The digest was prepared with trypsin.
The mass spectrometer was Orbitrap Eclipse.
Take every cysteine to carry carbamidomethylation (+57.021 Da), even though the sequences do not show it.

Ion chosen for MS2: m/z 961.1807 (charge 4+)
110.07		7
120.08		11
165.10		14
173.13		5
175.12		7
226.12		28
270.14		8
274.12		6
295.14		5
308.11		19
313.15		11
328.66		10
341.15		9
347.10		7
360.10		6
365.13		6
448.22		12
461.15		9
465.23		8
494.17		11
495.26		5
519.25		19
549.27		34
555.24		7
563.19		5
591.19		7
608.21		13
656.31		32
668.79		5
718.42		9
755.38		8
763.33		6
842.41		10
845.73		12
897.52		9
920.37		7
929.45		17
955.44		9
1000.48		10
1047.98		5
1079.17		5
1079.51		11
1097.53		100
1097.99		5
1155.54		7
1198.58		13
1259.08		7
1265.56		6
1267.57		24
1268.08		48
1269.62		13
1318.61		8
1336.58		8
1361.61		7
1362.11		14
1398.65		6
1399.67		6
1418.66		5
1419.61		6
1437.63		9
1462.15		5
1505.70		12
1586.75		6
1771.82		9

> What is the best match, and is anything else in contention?
FCGENPQSSLSTPQDVDAHGQSTEATPASSVHASGER
Certainty: confident

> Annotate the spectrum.
175.12: y1; 448.22: y4; 519.25: y5; 656.31: y6; 328.66: y6²⁺; 755.38: y7; 842.41: y8; 929.45: y9; 465.23: y9²⁺; 1000.48: y10; 1097.53: y11; 549.27: y11²⁺; 1198.58: y12; 1269.62: y13; 1398.65: y14; 1586.75: y16; 1771.82: y18; 1047.98: y21²⁺; 1267.57: y25²⁺; 1361.61: y27²⁺; 308.11: b2; 365.13: b3; 494.17: b4; 608.21: b5; 1259.08: y25-NH3²⁺; 591.19: b5-NH3; 226.12: int PQ; 270.14: int ATP; 295.14: int PQS-H2O; 313.15: int PQS; 341.15: int ENP; 347.10: int CGE; 461.15: int CGEN; 555.24: int PQDVD; 110.07: immonium H; 120.08: immonium F; 1268.08: y25²⁺ iso1; 1362.11: y27²⁺ iso1

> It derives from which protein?
AP2 domain transcription factor AP2X-7 (AP2X7, S8GDK2), residues 316 to 352.

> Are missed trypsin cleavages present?
Missed cleavages: none.